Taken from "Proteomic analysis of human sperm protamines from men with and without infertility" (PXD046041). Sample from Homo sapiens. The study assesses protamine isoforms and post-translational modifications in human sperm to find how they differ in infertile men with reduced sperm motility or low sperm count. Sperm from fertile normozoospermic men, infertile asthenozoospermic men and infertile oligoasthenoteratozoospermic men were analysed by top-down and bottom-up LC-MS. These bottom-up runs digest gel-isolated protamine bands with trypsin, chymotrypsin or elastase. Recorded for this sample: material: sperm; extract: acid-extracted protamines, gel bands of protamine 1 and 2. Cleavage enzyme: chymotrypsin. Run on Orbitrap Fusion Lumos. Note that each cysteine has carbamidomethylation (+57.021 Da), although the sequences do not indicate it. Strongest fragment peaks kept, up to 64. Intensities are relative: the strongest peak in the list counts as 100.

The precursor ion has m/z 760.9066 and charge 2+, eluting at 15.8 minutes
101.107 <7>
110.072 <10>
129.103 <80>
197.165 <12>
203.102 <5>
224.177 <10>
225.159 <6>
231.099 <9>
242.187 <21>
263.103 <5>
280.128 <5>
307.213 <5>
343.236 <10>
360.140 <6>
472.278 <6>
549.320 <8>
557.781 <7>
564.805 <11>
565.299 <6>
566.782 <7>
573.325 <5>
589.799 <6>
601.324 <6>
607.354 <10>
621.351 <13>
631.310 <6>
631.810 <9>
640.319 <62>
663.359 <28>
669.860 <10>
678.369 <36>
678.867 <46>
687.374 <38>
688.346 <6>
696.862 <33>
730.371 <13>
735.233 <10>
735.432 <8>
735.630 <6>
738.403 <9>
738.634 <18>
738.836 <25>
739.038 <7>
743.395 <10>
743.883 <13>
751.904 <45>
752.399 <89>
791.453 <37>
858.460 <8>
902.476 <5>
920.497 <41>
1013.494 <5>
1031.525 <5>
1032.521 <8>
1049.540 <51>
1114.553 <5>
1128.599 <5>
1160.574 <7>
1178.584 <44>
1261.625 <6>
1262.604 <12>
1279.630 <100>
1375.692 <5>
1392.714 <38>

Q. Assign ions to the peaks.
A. y2 +NF (280.128), y4 +RL (549.320), y5 +N (663.359), y6 +K (791.453), y7 +E (920.497), y8 +E (1049.540), y9 +E (1178.584), y9^2+ (589.799), y10 +T (1279.630), y10^2+ (640.319), y11 +L (1392.714), y11^2+ (696.862), b2 +KL (242.187), b3 +T (343.236), b4 +E (472.278), b5 +E (601.324), b7 +EK (858.460), b9 +NR (1128.599), b9^2+ (564.805), b10^2+ +L (621.351), b11^2+ +N (678.369), y2-NH3 (263.103), y8-H2O (1031.525), y8-NH3 (1032.521), y9-H2O (1160.574), y10-H2O (1261.625), y10-NH3 (1262.604), y10-H2O^2+ (631.310), y10-NH3^2+ (631.810), y11-NH3 (1375.692), y11-NH3^2+ (688.346), b2-H2O (224.177), b2-NH3 (225.159), b11-NH3^2+ (669.860), a1 (101.107), a5 (573.325), prec-H2O^2+ (751.904), prec-NH3^2+ (752.399), internal-TE-CO (203.102), internal-TE (231.099), internal-TEE (360.140), b11^2+ isotope (678.867)

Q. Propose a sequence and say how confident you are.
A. KLTEEEKNRLNF
Probability: 99%

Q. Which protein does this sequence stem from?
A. Alpha-S2-casein (CSN1S2, P02663, Bos taurus), residues 167 to 178.